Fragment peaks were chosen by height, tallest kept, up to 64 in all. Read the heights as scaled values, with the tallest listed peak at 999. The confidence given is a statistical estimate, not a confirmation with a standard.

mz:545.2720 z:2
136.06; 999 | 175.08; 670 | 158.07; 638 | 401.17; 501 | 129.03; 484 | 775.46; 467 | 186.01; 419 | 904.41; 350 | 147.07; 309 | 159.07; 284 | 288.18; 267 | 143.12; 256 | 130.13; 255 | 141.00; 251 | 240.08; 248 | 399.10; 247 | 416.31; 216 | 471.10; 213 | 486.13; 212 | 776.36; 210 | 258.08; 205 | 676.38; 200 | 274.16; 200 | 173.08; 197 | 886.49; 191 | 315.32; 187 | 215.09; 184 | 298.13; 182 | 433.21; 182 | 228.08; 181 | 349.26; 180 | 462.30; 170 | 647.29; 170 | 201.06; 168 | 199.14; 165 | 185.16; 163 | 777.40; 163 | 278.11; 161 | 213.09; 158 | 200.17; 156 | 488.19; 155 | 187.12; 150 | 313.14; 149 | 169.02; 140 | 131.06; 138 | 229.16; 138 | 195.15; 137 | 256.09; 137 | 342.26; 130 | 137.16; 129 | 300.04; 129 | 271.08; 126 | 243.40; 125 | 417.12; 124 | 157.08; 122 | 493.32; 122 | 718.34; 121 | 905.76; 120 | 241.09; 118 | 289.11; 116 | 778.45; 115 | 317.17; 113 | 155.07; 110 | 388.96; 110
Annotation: 157.08 y1-H2O, 158.07 a2, 169.02 b2-NH3, 175.08 y1, 186.01 b2, 288.18 y2, 298.13 b3-NH3, 401.17 y3, 488.19 y9^2, 647.29 y5, 718.34 y6, 775.46 y7, 776.36 y7 13C, 904.41 y8
Peptide candidates:
  NAEGAMDLLR, confident, 99%
Modifications: none; Cleavages seen: 8 of 9; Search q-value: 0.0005; Species: Rattus norvegicus; Stretches of unproven order: M6-D7

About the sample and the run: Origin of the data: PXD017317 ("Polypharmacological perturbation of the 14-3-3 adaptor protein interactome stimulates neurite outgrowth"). This sample is of Rattus norvegicus origin. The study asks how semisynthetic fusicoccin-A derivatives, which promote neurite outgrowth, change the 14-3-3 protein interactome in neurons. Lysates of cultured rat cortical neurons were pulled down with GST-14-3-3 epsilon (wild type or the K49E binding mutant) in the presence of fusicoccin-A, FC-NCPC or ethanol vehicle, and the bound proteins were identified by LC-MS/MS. Conditions of this sample: material: cortical neuron lysate; time: 7 days in vitro; extract: GST-14-3-3 epsilon pull-down. Protease used: trypsin. Instrument = Orbitrap Fusion. Fragment m/z values are accurate only to about 0.5.